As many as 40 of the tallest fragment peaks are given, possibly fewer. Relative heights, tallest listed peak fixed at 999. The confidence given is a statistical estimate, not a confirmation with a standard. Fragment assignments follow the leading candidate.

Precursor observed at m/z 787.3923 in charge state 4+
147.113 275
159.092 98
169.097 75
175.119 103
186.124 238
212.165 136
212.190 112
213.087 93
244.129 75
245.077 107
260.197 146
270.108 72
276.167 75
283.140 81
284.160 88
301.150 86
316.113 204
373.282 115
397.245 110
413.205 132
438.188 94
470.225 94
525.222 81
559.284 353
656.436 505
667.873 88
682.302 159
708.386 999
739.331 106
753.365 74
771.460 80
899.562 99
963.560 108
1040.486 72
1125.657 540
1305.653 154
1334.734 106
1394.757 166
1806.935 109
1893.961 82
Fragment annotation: 147.113 is y1+ | 159.092 is W immonium | 169.097 is b2-NH3+ | 186.124 is b2+ | 213.087 is internal PD | 244.129 is internal KD | 245.077 is internal DE | 260.197 is y2+ | 270.108 is internal DGP | 283.140 is b3-H2O+ | 284.160 is internal PSV | 301.150 is b3+ | 316.113 is internal DEA | 373.282 is y3+ | 397.245 is internal PSVL | 413.205 is internal PSLD | 438.188 is internal GGHW | 470.225 is internal DPEK | 656.436 is y6+ | 682.302 is internal PDPEKD | 771.460 is y7+ | 899.562 is y8+ | 1125.657 is y10+ | 1394.757 is y13+ | 1806.935 is y17+ | 1893.961 is y18+
Peptide call: GKDEAMAIGGHWSPSLDGPDPEKDPSVLIK (highly likely)
Modifications: none; Monoisotopic mass: 3145.5390 Da; Mass error: +0.3 ppm; Intensity explained: 60%; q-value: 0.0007; From protein: Cell division cycle and apoptosis regulator protein 1 (CCAR1, Q8IX12); Location: 493-522; Species: Homo sapiens

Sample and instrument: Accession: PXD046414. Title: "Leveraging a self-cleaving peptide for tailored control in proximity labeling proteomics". Taxon: Homo sapiens. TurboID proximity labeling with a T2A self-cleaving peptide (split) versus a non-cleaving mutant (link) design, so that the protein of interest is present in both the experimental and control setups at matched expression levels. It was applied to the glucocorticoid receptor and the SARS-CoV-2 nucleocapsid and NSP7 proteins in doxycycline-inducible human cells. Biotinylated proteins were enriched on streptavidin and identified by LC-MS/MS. Sample conditions: material: cells; extract: streptavidin pull-down of biotinylated proteins. The proteins had been digested by trypsin. Run on Q Exactive HF. Peaks come from MaxQuant's processed lists, in which most multiply charged fragments are given as 1+.